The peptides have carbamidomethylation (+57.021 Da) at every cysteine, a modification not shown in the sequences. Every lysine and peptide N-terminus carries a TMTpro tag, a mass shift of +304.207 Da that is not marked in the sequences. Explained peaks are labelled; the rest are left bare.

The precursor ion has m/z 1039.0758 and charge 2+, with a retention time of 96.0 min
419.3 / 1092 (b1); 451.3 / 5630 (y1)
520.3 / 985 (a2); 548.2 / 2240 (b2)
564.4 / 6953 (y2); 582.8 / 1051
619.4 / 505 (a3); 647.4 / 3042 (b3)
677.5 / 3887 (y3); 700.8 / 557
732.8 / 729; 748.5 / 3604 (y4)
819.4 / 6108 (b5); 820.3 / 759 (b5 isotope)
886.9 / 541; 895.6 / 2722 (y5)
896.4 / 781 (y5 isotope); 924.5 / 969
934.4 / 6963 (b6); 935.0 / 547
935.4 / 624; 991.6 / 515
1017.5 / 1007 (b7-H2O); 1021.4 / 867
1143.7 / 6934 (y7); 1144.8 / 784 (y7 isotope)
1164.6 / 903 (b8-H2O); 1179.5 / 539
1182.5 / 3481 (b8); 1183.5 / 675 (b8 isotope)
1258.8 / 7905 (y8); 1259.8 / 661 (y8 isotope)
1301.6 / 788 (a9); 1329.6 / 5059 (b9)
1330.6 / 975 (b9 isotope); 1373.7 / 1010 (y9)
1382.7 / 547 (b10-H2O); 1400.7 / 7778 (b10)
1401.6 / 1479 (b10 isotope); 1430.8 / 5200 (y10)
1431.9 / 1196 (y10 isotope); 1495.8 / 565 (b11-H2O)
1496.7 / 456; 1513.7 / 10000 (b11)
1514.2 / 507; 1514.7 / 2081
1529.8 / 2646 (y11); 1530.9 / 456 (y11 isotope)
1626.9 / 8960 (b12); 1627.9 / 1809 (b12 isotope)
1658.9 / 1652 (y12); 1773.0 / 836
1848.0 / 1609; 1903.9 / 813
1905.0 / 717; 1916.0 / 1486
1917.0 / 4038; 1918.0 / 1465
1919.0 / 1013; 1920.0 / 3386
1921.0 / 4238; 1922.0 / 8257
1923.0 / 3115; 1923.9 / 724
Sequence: NEVGDDTFFAILK, probability 0.99
PTMs: only the fixed ones
Error: -0.9 ppm
Intensity explained: 74%
Bonds covered: 11 of 12
Protein's organism: Streptomyces formicae
Observed mass: 2076.137 Da
Stretches of unproven order: T7-F8

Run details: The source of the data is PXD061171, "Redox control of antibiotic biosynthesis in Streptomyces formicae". In terms of species, the sample is from Streptomyces formicae. The protease here was trypsin. The instrument was Orbitrap Eclipse, and the fragmentation method was CID. MS2 resolution: low (0.5 m/z tolerance).